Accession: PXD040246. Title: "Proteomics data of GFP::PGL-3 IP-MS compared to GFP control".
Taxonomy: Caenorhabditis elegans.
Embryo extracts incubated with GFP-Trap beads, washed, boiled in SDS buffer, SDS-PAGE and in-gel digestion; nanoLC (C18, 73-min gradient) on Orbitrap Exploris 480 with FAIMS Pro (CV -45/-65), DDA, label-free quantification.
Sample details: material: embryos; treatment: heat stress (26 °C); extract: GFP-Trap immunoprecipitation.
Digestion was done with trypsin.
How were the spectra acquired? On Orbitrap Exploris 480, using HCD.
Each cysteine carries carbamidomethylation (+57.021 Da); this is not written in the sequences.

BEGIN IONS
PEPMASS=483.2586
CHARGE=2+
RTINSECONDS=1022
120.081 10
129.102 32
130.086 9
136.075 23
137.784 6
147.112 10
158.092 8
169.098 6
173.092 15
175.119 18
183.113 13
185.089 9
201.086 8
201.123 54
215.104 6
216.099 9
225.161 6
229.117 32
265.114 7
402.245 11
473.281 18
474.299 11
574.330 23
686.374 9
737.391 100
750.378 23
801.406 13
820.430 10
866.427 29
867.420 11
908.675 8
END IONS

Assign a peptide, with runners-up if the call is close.
VEYTAVQR - fairly high

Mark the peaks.
immonium Y: 136.075
y1-NH3: 158.092
internal-TA: 173.092
y1: 175.119
a2: 201.123
b2: 229.117
y3: 402.245
y4: 473.281
y5: 574.330
y6: 737.391
y7: 866.427

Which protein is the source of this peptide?
Major facilitator superfamily (MFS) profile domain-containing protein (CELE_Y82E9BR.16, Q9BKR9), residues 115 to 122; the same sequence is also encoded elsewhere (other genes: 1).

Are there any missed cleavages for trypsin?
No missed cleavages.

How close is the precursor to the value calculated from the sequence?
Taking 483.2562 as the calculated m/z, the error equals +5.0 ppm.